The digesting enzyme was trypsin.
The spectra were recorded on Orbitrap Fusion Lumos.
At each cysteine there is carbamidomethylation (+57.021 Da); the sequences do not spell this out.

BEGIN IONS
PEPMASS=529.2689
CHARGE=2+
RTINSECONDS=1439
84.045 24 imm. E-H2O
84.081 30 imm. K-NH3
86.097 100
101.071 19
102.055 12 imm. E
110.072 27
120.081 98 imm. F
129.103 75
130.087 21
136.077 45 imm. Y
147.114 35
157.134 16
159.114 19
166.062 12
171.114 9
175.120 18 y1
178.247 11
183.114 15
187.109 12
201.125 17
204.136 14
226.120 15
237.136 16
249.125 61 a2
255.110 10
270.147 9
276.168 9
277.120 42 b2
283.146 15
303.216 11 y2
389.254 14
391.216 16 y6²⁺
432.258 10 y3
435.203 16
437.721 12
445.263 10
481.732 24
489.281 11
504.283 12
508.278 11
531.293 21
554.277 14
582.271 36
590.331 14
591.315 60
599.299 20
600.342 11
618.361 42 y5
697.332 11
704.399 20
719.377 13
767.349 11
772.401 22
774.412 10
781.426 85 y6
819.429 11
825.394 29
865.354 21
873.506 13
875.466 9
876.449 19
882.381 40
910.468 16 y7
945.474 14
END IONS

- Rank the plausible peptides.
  {"FEYSVEKR": "99%"}
Probable co-eluting peptide: DRYFQGDISDNKK/3 at m/z 529.26, with y1 147.11, y3 389.25, b3 435.20, y4 504.28, b4 582.27, y5 591.32, y6 704.40, b6 767.35, y7 819.43, y8 876.45, b7 882.38